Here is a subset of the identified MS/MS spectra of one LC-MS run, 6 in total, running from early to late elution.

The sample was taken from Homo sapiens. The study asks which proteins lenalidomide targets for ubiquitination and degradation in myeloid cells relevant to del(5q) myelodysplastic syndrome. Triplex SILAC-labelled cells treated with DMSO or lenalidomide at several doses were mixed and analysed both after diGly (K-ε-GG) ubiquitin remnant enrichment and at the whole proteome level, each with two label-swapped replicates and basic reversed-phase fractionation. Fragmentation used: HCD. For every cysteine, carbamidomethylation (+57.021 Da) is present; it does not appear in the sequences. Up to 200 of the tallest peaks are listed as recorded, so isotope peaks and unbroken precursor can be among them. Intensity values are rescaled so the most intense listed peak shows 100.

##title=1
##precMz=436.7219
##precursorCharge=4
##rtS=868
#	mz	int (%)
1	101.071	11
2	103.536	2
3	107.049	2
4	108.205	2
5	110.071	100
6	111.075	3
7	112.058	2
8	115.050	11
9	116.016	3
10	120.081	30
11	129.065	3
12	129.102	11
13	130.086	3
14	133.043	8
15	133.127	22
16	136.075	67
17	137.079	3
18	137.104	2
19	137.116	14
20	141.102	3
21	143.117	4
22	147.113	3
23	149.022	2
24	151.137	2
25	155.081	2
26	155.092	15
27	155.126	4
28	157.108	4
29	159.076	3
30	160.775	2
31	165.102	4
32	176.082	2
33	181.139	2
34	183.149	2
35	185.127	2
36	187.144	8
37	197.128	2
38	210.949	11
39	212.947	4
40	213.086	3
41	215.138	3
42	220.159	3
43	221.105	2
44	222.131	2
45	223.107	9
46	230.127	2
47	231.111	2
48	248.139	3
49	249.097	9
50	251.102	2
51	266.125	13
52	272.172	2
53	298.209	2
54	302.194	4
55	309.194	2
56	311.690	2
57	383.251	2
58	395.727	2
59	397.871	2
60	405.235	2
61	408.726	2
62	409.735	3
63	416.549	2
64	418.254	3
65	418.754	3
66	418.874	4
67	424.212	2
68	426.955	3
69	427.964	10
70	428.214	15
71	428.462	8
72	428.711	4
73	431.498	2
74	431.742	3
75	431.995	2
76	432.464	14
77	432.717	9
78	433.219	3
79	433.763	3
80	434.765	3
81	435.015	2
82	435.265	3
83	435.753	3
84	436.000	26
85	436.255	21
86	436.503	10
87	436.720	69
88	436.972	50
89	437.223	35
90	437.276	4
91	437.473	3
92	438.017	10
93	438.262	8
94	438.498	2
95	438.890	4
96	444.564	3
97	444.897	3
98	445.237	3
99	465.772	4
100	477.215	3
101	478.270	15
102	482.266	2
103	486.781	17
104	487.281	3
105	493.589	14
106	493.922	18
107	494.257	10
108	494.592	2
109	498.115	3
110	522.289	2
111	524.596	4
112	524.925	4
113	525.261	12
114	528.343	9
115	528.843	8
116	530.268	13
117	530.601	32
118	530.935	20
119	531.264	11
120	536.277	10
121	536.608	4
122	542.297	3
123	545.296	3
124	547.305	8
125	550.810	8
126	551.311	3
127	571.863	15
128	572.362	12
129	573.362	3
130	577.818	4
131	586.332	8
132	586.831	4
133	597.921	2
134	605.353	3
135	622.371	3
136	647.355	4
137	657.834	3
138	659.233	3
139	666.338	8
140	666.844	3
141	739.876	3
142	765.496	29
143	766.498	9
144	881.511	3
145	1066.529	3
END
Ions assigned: y2 +PR at 272.172, y5 +PPR at 622.371, y5(2+) at 311.690, y7(2+) +GR at 418.254, y8(2+) +H at 486.781, y9(2+) +Q at 550.810, y10(2+) +A at 586.332, y11(2+) +C at 666.338, y11(3+) at 444.564, y12(2+) +F at 739.876, y12(3+) at 493.589, y13(3+) +Q at 536.277, b2 +HQ at 266.125, y1-18 at 157.108, y5-17 at 605.353, y7-17(2+) at 409.735, y8-17(2+) at 478.270, y9-17(2+) at 542.297, y10-17(2+) at 577.818, y11-17(2+) at 657.834, b2-17 at 249.097, precursor-17(4+) at 432.464, precursor(4+) at 436.720, immonium Q at 101.071, immonium H at 110.071, immonium F at 120.081, immonium C(cam) at 133.043, immonium H iso1 at 111.075, y7(2+) iso1 at 418.754, precursor-17(4+) iso1 at 432.717, precursor(4+) iso1 at 436.972, precursor(4+) iso2 at 437.223, precursor(4+) iso3 at 437.473, y11(3+) iso1 at 444.897, y8(2+) iso1 at 487.281, y12(3+) iso1 at 493.922, y12(3+) iso2 at 494.257, y12(3+) iso3 at 494.592, y13(3+) iso1 at 536.608, y9(2+) iso1 at 551.311, y10(2+) iso1 at 586.831, y11(2+) iso1 at 666.844
Peptide call: HQFCAQHGRPPRPR
ID confidence: 0.99
Other contenders: nothing close

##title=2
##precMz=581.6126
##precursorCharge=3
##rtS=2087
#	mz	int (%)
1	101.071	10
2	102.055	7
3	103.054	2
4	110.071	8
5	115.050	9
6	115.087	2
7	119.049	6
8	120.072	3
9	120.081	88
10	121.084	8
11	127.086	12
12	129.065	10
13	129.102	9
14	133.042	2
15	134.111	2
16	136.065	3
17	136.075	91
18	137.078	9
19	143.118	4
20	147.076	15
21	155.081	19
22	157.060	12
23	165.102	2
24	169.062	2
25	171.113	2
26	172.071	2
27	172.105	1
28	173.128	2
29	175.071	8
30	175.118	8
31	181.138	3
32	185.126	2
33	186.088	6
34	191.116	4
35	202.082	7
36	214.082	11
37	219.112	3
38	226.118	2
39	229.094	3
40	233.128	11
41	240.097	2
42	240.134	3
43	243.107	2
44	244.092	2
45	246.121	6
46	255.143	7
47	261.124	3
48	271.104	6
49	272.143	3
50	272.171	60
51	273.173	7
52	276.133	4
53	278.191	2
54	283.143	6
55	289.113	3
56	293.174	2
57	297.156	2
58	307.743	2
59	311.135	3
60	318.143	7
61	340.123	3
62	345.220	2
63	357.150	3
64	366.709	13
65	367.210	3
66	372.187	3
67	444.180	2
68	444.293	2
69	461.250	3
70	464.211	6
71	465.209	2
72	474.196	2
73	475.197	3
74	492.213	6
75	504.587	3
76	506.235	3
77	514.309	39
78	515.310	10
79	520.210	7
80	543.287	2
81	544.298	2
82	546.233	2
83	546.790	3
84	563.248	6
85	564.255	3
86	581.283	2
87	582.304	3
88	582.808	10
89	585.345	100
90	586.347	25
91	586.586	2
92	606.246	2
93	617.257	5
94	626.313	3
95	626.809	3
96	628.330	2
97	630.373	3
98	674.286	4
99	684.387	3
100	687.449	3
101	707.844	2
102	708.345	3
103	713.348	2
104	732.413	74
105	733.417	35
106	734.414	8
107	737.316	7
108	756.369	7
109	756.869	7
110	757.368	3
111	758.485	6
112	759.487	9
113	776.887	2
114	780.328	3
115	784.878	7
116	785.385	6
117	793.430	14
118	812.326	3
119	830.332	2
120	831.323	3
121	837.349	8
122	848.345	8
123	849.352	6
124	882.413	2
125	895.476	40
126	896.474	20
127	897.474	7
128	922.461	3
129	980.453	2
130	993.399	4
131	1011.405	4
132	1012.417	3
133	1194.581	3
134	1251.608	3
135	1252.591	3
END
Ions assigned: y4 at 514.309, y5 +A at 585.345, y5(2+) at 293.174, y6 +F at 732.413, y6(2+) at 366.709, y7 +Y at 895.476, y11 at 1194.581, y12 +G at 1251.608, y12(2+) at 626.313, y13(2+) +Y at 707.844, y14(2+) +P at 756.369, y15(2+) +G at 784.878, b2 +SS at 175.071, b5 +GPY at 492.213, b7 +GG at 606.246, b10 +GGQ at 848.345, b11 +Y at 1011.405, y1-18 at 115.050, b2-18 at 157.060, b3-18 at 214.082, b4-18 at 311.135, b5-18 at 474.196, b10-18 at 830.332, b10-17 at 831.323, b11-18 at 993.399, a2 at 147.076, a5 at 464.211, internal GP-28 at 127.086, internal GP at 155.081, internal GGG at 172.071, internal GQ at 186.088, internal FA-28 at 191.116, internal FA at 219.112, internal GGGG at 229.094, internal PY-28 at 233.128, internal GGQ at 243.107, internal PY at 261.124, internal GPY at 318.143, immonium Q at 101.071, immonium F at 120.081, immonium Y at 136.075, immonium F iso1 at 121.084, immonium Y iso1 at 137.078, y6(2+) iso1 at 367.210, a5 iso1 at 465.209, y4 iso1 at 515.310, y5 iso1 at 586.347, y12(2+) iso1 at 626.809, y13(2+) iso1 at 708.345, y6 iso1 at 733.417, y6 iso2 at 734.414, y14(2+) iso1 at 756.869, y14(2+) iso2 at 757.368, y15(2+) iso1 at 785.385, b10 iso1 at 849.352, y7 iso1 at 896.474, y7 iso2 at 897.474, b11 iso1 at 1012.417
Peptide call: SSGPYGGGGQYFAKPRN
ID confidence: 0.99
Other contenders: nothing close

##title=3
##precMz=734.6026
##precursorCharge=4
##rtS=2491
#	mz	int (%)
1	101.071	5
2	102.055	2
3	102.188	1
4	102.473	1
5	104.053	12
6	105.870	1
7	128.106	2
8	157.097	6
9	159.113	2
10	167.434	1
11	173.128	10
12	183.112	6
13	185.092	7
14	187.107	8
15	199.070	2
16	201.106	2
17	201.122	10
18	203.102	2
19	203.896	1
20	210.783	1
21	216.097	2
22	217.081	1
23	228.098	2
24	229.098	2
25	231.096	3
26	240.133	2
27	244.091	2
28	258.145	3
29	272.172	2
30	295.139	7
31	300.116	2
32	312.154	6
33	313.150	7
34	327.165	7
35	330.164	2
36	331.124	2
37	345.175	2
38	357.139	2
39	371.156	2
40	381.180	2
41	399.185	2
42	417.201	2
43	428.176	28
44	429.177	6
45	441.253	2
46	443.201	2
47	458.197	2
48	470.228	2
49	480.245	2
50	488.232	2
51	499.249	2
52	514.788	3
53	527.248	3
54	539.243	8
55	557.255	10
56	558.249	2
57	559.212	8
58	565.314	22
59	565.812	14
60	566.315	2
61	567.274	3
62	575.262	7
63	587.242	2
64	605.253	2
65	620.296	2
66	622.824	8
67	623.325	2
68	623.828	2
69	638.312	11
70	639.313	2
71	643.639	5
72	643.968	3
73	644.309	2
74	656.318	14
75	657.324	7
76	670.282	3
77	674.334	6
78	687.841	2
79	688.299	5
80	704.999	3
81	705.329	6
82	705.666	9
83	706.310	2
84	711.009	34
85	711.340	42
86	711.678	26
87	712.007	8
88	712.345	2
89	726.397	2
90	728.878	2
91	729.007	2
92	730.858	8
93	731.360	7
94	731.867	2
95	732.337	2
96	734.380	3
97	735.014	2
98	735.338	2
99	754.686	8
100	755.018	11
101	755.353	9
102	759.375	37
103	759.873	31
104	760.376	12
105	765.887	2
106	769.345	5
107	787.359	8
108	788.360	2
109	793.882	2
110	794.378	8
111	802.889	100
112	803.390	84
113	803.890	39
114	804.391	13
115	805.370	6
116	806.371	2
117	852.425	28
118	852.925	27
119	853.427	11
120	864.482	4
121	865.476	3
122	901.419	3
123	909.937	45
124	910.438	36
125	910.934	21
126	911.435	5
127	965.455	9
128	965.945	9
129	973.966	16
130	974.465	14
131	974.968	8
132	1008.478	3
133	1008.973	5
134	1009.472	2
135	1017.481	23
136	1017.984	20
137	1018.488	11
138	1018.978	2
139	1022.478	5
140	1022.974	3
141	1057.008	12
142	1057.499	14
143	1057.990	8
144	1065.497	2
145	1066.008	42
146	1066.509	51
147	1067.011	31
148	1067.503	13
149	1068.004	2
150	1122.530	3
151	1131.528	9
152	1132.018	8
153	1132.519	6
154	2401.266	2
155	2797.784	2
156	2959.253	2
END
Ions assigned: y8(2+) at 514.788, y9(2+) +T at 565.314, y10(2+) +D at 622.824, y12(2+) +SE at 730.858, y13(2+) +G at 759.375, y14(2+) +S at 802.889, y15(2+) +V at 852.425, y16(2+) +D at 909.937, y17(2+) +Q at 973.966, y18(2+) +S at 1017.481, y19(2+) +P at 1066.008, y19(3+) at 711.009, y20(2+) +M at 1131.528, y20(3+) at 754.686, b2 +VT at 201.122, b3 +E at 330.164, b4 +S at 417.201, b5 +A at 488.232, b6 +S at 575.262, b7 +V at 674.334, b8 +M at 805.370, y7-17 at 864.482, y14-18(2+) at 793.882, y14-17(2+) at 794.378, y16-17(2+) at 901.419, y17-17(2+) at 965.455, y18-18(2+) at 1008.478, y18-17(2+) at 1008.973, y19-18(2+) at 1057.008, y20-18(2+) at 1122.530, b2-18 at 183.112, b3-18 at 312.154, b4-18 at 399.185, b5-18 at 470.228, b6-18 at 557.255, b7-18 at 656.318, b8-18 at 787.359, a2 at 173.128, internal SV at 187.107, internal ES-18 at 199.070, internal ES at 217.081, internal MP at 229.098, internal TE at 231.096, internal QD at 244.091, immonium Q at 101.071, immonium E at 102.055, immonium M at 104.053, y9(2+) iso1 at 565.812, y9(2+) iso2 at 566.315, y10(2+) iso1 at 623.325, y10(2+) iso2 at 623.828, b7-18 iso1 at 657.324, y19(3+) iso1 at 711.340, y19(3+) iso2 at 711.678, y19(3+) iso3 at 712.007, y12(2+) iso1 at 731.360, y12(2+) iso2 at 731.867, y20(3+) iso1 at 755.018, y20(3+) iso2 at 755.353, y13(2+) iso1 at 759.873, y13(2+) iso2 at 760.376, b8-18 iso1 at 788.360, y14(2+) iso1 at 803.390, y14(2+) iso2 at 803.890, y14(2+) iso3 at 804.391, b8 iso1 at 806.371, y15(2+) iso1 at 852.925, y15(2+) iso2 at 853.427, y16(2+) iso1 at 910.438, y16(2+) iso2 at 910.934, y16(2+) iso3 at 911.435, y17(2+) iso1 at 974.465, y17(2+) iso2 at 974.968, y18-17(2+) iso1 at 1009.472, y18(2+) iso1 at 1017.984, y18(2+) iso2 at 1018.488, y19(2+) iso1 at 1066.509, y19(2+) iso2 at 1067.011, y19(2+) iso3 at 1067.503
Peptide call: VTESASVMPSQDVSGSEDTFPN[Deamidated]KRPRL
ID confidence: 0.90
Other contenders: nothing close

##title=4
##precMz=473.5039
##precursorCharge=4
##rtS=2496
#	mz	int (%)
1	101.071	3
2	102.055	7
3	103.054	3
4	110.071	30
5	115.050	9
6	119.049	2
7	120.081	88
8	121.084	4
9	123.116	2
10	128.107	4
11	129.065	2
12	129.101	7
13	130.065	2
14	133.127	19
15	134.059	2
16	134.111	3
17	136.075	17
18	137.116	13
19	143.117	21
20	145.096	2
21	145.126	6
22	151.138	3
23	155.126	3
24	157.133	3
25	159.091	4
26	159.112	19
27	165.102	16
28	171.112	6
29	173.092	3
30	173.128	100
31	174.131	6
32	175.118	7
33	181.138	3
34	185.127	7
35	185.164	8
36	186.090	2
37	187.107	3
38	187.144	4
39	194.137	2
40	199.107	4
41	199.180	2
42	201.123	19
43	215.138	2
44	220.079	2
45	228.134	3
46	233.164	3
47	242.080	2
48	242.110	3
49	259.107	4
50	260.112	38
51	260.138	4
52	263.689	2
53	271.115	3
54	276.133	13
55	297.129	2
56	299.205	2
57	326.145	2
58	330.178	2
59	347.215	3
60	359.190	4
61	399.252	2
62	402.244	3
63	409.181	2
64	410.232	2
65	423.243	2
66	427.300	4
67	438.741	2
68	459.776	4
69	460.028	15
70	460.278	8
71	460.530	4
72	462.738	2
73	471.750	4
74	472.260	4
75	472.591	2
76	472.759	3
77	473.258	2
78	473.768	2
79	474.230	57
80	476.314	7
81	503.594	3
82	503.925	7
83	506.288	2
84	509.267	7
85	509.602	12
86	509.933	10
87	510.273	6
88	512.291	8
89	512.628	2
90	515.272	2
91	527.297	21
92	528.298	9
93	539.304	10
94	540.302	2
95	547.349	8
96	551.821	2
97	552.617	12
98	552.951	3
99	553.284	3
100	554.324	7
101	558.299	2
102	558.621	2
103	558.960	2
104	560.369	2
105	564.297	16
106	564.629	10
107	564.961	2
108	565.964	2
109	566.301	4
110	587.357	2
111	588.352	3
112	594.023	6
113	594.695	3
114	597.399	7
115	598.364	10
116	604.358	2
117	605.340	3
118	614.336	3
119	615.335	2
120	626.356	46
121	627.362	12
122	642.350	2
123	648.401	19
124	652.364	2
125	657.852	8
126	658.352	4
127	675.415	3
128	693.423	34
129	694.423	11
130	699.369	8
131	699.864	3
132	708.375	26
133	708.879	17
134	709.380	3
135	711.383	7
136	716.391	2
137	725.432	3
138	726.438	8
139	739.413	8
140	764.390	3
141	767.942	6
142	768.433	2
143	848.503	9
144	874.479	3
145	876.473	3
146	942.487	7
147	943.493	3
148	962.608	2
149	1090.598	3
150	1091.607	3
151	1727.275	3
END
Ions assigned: y1 +R at 175.118, y3 +LN at 402.244, y4 +H at 539.304, y6 +LS at 739.413, y7 +H at 876.473, y7(2+) at 438.741, y9 +TL at 1090.598, y10(2+) +H at 614.336, y11(2+) +S at 657.852, y12(2+) +T at 708.375, y13(3+) +Q at 515.272, y14(3+) +F at 564.297, b2 +SL at 201.123, y12-18(2+) at 699.369, b3-18 at 330.178, a2 at 173.128, internal TSH at 326.145, immonium Q at 101.071, immonium H at 110.071, immonium F at 120.081, immonium F iso1 at 121.084, a2 iso1 at 174.131, y14(3+) iso1 at 564.629, y14(3+) iso2 at 564.961, y11(2+) iso1 at 658.352, y12-18(2+) iso1 at 699.864, y12(2+) iso1 at 708.879, y12(2+) iso2 at 709.380, y9 iso1 at 1091.607
Peptide call: SLFQTSHTLHLSHLNR
ID confidence: 0.99
Other contenders: nothing close

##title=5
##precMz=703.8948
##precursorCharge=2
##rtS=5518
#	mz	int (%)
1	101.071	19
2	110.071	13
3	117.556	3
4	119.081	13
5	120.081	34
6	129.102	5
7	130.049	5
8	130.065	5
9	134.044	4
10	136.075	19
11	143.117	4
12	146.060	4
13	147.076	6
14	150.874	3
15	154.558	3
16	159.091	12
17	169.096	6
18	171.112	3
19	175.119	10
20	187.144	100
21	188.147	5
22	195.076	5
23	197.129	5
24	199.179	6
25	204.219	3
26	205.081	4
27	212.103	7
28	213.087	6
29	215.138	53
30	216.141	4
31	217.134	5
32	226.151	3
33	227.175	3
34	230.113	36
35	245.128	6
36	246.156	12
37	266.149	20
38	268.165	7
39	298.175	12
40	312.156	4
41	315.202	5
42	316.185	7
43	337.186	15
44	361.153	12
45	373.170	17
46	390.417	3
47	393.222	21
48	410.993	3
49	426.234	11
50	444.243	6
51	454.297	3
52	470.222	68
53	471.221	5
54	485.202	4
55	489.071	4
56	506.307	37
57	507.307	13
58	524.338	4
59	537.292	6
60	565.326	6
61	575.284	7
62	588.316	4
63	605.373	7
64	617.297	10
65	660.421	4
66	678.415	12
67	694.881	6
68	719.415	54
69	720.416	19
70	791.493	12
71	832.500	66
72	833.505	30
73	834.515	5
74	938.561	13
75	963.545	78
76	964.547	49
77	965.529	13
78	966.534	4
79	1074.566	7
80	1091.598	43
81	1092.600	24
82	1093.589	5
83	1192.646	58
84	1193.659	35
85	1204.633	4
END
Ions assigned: y1 +R at 175.119, y2 +A at 246.156, y3 +F at 393.222, y4 +I at 506.307, y5 +V at 605.373, y6 +N at 719.415, y7 +L at 832.500, y8 +M at 963.545, y9 +Q at 1091.598, y10 +T at 1192.646, b2 +TL at 215.138, b3 +T at 316.185, b4 +Q at 444.243, b5 +M at 575.284, y9-17 at 1074.566, y10-17(2+) at 588.316, b2-18 at 197.129, b3-18 at 298.175, b4-18 at 426.234, a2 at 187.144, precursor-18(2+) at 694.881, internal TQ-18 at 212.103, internal TQ at 230.113, internal TQM at 361.153, immonium Q at 101.071, immonium F at 120.081, a2 iso1 at 188.147, b2 iso1 at 216.141, y4 iso1 at 507.307, y6 iso1 at 720.416, y7 iso1 at 833.505, y7 iso2 at 834.515, y8 iso1 at 964.547, y9 iso1 at 1092.600, y10 iso1 at 1193.659
Peptide call: TLTQMLNVIFAR
ID confidence: 0.99
Other contenders: nothing close

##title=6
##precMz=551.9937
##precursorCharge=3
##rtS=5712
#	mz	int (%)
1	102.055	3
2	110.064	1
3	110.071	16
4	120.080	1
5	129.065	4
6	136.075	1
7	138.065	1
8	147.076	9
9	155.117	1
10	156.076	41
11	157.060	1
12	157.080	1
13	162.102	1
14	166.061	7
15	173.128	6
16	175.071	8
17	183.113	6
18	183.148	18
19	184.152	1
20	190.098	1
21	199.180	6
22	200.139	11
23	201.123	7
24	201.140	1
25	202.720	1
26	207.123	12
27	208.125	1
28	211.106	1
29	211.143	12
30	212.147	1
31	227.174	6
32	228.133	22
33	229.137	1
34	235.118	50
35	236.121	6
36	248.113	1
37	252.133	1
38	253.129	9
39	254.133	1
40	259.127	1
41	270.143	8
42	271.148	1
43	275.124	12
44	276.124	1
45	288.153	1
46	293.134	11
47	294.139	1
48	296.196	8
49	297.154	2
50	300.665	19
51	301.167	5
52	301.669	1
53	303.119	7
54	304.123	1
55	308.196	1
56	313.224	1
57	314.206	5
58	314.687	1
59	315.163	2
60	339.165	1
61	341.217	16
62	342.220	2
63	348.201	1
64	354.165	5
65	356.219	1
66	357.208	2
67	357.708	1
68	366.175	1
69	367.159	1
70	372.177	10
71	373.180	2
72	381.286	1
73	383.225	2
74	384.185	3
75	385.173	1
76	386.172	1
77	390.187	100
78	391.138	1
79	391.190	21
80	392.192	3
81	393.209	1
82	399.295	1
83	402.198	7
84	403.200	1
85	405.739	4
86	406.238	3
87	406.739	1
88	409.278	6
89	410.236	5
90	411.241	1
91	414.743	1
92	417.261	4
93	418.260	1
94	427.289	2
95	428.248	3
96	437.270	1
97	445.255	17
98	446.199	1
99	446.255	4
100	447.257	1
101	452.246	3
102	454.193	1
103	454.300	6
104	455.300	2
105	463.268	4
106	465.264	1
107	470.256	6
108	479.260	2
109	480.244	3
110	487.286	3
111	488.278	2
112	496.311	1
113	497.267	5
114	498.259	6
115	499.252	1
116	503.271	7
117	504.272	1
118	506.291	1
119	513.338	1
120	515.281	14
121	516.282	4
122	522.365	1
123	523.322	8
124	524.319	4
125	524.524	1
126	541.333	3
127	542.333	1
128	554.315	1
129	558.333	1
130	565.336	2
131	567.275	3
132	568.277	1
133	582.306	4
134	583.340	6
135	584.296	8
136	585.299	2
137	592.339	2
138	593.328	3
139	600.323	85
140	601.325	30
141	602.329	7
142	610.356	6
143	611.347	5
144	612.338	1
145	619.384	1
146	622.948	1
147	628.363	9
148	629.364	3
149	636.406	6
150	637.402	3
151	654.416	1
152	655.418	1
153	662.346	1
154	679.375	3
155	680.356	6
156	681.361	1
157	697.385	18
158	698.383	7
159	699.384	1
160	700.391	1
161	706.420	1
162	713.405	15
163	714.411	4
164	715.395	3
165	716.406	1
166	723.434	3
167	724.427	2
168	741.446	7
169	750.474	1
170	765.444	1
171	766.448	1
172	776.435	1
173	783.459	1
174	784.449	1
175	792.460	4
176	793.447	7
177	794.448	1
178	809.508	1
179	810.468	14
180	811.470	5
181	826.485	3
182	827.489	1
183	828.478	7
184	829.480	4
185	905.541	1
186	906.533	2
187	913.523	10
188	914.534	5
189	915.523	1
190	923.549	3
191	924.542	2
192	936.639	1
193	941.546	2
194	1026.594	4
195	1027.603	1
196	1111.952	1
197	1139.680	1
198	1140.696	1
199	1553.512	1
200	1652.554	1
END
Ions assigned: y1 +H at 156.076, y2 +H at 293.134, y3 +P at 390.187, y4 +L at 503.271, y5 +P at 600.323, y5(2+) at 300.665, y6 +L at 713.405, y6(2+) at 357.208, y7 +L at 826.485, y8 +S at 913.523, y9 +L at 1026.594, y10 +L at 1139.680, b2 +SS at 175.071, b3 +I at 288.153, b4 +N at 402.198, b5 +I at 515.281, b6 +L at 628.363, b7 +L at 741.446, b8 +S at 828.478, y1-18 at 138.065, y2-18 at 275.124, y3-18 at 372.177, b2-18 at 157.060, b3-18 at 270.143, b4-18 at 384.185, b4-17 at 385.173, b5-18 at 497.267, b5-17 at 498.259, b6-18 at 610.356, b7-18 at 723.434, b7-17 at 724.427, b8-18 at 810.468, b9-18 at 923.549, a2 at 147.076, a5 at 487.286, precursor(2+) at 827.489, internal SI-28 at 173.128, internal SI-18 at 183.113, internal LP-28 at 183.148, internal IL-28 at 199.180, internal IN-28 at 200.139, internal SI at 201.123, internal PH-28 at 207.123, internal LP at 211.143, internal IL at 227.174, internal IN at 228.133, internal PH at 235.118, internal LLS-18 at 296.196, internal SIN-18 at 297.154, internal PLP at 308.196, internal LLS at 314.206, internal SIN at 315.163, internal INI at 341.217, internal LPH at 348.201, internal ILLS at 427.289, internal SINI at 428.248, internal PLPH at 445.255, internal INIL at 454.300, immonium H at 110.071, y1 iso1 at 157.080, internal LP-28 iso1 at 184.152, internal IN-28 iso1 at 201.140, internal PH-28 iso1 at 208.125, internal LP iso1 at 212.147, internal IN iso1 at 229.137, internal PH iso1 at 236.121, b3-18 iso1 at 271.148, y2 iso1 at 294.139, y5(2+) iso1 at 301.167, y5(2+) iso2 at 301.669, internal INI iso1 at 342.220, y6(2+) iso1 at 357.708, y3-18 iso1 at 373.180, y3 iso1 at 391.190, y3 iso2 at 392.192, b4 iso1 at 403.200, internal PLPH iso1 at 446.255, internal PLPH iso2 at 447.257, internal INIL iso1 at 455.300, y4 iso1 at 504.272, b5 iso1 at 516.282, y5 iso1 at 601.325, y5 iso2 at 602.329, b6 iso1 at 629.364, y6 iso1 at 714.411, b8-18 iso1 at 811.470, b8 iso1 at 829.480, y8 iso1 at 914.534, y9 iso1 at 1027.603
Peptide call: SSINILLSLLPLPHH
ID confidence: 0.99
Other contenders: nothing close